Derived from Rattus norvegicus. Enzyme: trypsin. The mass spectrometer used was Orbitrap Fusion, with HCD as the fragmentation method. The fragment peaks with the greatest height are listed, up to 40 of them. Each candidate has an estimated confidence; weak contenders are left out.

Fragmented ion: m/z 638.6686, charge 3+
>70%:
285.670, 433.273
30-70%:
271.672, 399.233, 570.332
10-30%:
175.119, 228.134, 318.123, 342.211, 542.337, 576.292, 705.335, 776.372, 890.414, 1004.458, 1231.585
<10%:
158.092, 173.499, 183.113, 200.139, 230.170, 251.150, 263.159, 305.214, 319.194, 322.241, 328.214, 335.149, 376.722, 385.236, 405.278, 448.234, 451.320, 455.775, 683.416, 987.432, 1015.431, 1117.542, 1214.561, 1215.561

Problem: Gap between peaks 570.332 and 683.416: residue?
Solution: The gap equals 113.084 and corresponds to leucine or isoleucine (L/I), which has a residue mass of 113.084.

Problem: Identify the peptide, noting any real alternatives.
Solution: (+304.21)-QHLNLNNAEQLC(+57.02)R - high

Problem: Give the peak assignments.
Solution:
* 175.119 = y1 +R
* 335.149 = y2 +C(+57.02)
* 448.234 = y3 +L
* 576.292 = y4 +Q
* 705.335 = y5 +E
* 776.372 = y6 +A
* 890.414 = y7 +N
* 1004.458 = y8 +N
* 1117.542 = y9 +L
* 1231.585 = y10 +N
* 433.273 = b1 +(+304.21)-Q
* 570.332 = b2 +H
* 285.670 = b2^2+
* 683.416 = b3 +L
* 342.211 = b3^2+
* 399.233 = b4^2+ +N
* 455.775 = b5^2+ +L
* 158.092 = y1-17
* 318.123 = y2-17
* 987.432 = y8-17
* 1214.561 = y10-17
* 405.278 = a1
* 542.337 = a2
* 200.139 = internal-LN-28
* 228.134 = internal-LN
* 251.150 = internal-HL
* 305.214 = intact tag
* 1215.561 = y10-17 M+1